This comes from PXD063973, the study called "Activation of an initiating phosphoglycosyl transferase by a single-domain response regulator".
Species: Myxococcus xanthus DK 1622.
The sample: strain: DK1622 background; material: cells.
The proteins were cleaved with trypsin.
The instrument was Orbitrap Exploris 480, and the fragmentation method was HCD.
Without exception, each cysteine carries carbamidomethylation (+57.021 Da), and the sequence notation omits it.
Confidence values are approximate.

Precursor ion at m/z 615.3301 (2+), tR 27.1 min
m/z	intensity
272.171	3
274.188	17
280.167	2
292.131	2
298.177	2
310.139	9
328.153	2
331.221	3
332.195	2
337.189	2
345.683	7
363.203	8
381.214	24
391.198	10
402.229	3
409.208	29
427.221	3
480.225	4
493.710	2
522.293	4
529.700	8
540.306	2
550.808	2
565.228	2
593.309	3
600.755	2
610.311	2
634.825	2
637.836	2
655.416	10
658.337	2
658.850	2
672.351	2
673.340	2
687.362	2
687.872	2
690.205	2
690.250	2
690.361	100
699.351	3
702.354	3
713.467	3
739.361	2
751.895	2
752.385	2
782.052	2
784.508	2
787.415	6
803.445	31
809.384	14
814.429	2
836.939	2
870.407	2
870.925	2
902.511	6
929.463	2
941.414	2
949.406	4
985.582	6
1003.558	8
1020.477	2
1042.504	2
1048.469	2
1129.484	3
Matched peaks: {"480.225": "y4", "593.309": "y5", "690.361": "y6", "345.683": "y6++", "803.445": "y7", "402.229": "y7++", "902.511": "y8", "1003.558": "y9", "550.808": "y10++", "328.153": "b3", "427.221": "b4", "540.306": "b5", "672.351": "y6-H2O", "673.340": "y6-NH3", "310.139": "b3-H2O", "409.208": "b4-H2O", "522.293": "b5-H2O", "280.167": "internal PTV-H2O", "298.177": "internal PTV"}
Plausible peptides:
* EPTVLPLSSMR - 99%
PTMs: none | Error: -2.4 ppm | Explained intensity: 55% | Source protein: Acetyltransferase component of pyruvate dehydrogenase complex (pdhC, Q1D8Y6) | Residues: 304-314 | Peptide ends: one end was not made by the enzyme | Order not fixed by the main ion series: S8-R11